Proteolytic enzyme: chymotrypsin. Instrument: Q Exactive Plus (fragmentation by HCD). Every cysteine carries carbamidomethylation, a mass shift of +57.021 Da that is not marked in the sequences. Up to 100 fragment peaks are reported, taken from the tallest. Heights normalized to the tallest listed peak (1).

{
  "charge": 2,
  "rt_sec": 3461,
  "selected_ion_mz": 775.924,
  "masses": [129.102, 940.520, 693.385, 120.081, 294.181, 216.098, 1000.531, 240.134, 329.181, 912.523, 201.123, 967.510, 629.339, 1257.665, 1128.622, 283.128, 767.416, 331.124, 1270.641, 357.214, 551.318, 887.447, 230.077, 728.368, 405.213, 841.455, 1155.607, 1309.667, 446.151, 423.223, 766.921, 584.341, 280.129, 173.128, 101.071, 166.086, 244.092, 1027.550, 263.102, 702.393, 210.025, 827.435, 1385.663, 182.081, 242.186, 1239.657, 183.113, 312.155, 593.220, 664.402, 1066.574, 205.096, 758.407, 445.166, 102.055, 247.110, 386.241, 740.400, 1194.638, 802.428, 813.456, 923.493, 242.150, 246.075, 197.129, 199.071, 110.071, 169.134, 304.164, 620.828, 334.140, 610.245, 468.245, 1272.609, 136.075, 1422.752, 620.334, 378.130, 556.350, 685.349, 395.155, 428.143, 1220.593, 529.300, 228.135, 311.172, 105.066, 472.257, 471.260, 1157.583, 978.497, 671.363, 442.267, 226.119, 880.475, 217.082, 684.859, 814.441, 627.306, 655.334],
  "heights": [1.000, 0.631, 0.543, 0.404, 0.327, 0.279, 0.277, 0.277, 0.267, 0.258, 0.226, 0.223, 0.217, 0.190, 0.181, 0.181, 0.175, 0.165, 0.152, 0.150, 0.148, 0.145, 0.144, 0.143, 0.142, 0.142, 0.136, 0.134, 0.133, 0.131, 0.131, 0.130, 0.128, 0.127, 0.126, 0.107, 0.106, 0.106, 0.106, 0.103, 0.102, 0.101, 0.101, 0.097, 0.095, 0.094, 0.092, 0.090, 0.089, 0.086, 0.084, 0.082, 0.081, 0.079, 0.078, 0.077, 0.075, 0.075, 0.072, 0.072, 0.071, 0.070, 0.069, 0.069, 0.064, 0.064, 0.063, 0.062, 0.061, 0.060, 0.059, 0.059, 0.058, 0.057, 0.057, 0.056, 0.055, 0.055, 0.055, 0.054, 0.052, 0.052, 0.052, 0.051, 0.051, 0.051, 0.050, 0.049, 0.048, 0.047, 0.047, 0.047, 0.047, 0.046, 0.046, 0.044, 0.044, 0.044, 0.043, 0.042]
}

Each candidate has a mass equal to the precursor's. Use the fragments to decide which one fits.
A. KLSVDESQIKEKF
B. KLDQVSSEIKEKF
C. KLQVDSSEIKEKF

B

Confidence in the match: 99%
Peaks accounted for: [(166.086, "y1+"), (294.181, "y2+"), (423.223, "y3+"), (551.318, "y4+"), (664.402, "y5+"), (880.475, "y7+"), (967.510, "y8+"), (1066.574, "y9+"), (1194.638, "y10+"), (1309.667, "y11+"), (655.334, "y11++"), (1422.752, "y12+"), (242.186, "b2+"), (357.214, "b3+"), (584.341, "b5+"), (758.407, "b7+"), (887.447, "b8+"), (1000.531, "b9+"), (1128.622, "b10+"), (1257.665, "b11+"), (629.339, "b11++"), (693.385, "b12++"), (405.213, "y3-H2O+"), (468.245, "b4-NH3+"), (740.400, "b7-H2O+"), (1239.657, "b11-H2O+"), (620.334, "b11-H2O++"), (620.828, "b11-NH3++"), (766.921, "parent-H2O++"), (767.416, "parent-NH3++"), (386.241, "internal KEK"), (101.071, "imm Q"), (102.055, "imm E"), (120.081, "imm F")]